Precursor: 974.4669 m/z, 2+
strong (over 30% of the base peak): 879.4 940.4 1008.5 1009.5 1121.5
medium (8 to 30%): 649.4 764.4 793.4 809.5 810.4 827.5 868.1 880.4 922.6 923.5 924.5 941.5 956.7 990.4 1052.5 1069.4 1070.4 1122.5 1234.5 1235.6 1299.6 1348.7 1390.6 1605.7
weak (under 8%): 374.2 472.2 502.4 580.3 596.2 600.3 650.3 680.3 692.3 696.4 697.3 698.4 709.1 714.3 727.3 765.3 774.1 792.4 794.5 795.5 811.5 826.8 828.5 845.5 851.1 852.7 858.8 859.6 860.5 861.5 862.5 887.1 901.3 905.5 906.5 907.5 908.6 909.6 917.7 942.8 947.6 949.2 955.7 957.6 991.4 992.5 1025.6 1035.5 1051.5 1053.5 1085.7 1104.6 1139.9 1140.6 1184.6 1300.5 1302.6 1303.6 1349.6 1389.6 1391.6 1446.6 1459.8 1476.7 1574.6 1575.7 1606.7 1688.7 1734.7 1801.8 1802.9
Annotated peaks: 1008.5 (y8), 879.4 (y7), 1121.5 (y9), 940.4 (b8), 1009.5 (y8 iso1), 1122.5 (y9 iso1), 827.5 (b7), 923.5 (b8-NH3), 1069.4 (b9), 880.4 (y7 iso1), 990.4 (y8-H2O), 649.4 (y5), 1234.5 (y10), 1348.7 (y11), 1052.5 (b9-NH3), 810.4 (b7-NH3), 764.4 (y6), 941.5 (b8 iso1), 922.6 (b8-H2O), 1235.6 (y10 iso1), 1605.7 (y13), 1070.4 (b9 iso1), 1299.6 (b11), 924.5 (b8-NH3 iso1), 868.1 (y14^2), 1349.6 (y11 iso1), 1801.8 (b15), 828.5 (b7 iso1), 1476.7 (y12), 811.5 (b7-NH3 iso1), 697.3 (b6-NH3), 374.2 (y3), 1104.6 (y9-NH3), 1574.6 (b13), 765.3 (y6 iso1), 1734.7 (y14), 1459.8 (y12-NH3), 1053.5 (b9-NH3 iso1), 502.4 (y4), 472.2 (b4), 1051.5 (b9-H2O), 714.3 (b6), 1300.5 (b11 iso1), 1802.9 (b15 iso1), 600.3 (b5), 1606.7 (y13 iso1), 650.3 (y5 iso1), 1184.6 (b10), 696.4 (b6-H2O), 698.4 (b6-NH3 iso1), 1446.6 (b12), 1688.7 (b14), 1575.7 (b13 iso1)
Interpretation: NVEEQNLIEN[Deamidated]DFQNLK
Confidence: high
Close rivals: none found
Modified residues: deamidation on N10 | Mass error: -1.5 ppm | Explained intensity: 78% | Bond coverage: 14 of 15 | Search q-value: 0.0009 | Observed mass: 1946.919 Da | Stretches of unproven order: N1-V2

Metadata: Proteins were subjected to digestion with trypsin. The peptide ions were fragmented by CID; the mass spectrometer was LTQ Orbitrap Velos. Fragments were measured at unit resolution, so match them within 0.5 m/z.